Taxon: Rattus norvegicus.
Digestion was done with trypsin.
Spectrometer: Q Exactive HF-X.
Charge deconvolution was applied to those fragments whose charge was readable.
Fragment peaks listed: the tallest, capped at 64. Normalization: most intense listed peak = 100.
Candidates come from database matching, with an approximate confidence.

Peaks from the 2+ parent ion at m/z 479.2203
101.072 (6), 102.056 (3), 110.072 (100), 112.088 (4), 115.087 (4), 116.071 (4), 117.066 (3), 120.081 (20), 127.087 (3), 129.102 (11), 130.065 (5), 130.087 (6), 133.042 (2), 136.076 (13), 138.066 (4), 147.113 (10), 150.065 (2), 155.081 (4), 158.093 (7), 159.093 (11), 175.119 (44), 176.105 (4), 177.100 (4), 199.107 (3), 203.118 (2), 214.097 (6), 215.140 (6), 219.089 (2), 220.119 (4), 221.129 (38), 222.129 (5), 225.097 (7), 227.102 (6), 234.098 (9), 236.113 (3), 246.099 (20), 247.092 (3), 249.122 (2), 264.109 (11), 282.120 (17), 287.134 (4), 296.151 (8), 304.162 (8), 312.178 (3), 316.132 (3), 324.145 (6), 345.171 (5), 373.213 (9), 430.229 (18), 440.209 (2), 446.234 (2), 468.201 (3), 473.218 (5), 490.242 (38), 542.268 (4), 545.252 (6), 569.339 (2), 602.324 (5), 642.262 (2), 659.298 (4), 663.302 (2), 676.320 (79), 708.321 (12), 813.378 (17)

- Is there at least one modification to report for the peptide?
  Negative.

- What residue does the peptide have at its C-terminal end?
  Arginine, written R.

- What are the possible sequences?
  GSHWWER
Posterior probability: 99%
Not ruled out: none found

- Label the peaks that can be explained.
  102.056: E immonium, 110.072: H immonium, 112.088: R-NH3 immonium, 117.066: a2, 158.093: y1-NH3, 159.093: W immonium, 175.119: y1, 225.097: internal-SH, 264.109: b3-H2O, 282.120: b3, 287.134: y2-NH3, 296.151: internal-HW-CO, 304.162: y2, 316.132: internal-WE, 324.145: internal-HW, 468.201: b4, 473.218: y3-NH3, 490.242: y3, 659.298: y4-NH3, 676.320: y4, 813.378: y5

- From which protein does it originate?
  Very-long-chain (3R)-3-hydroxyacyl-CoA dehydratase (Hacd3, A6J5D7), residues 86 to 92.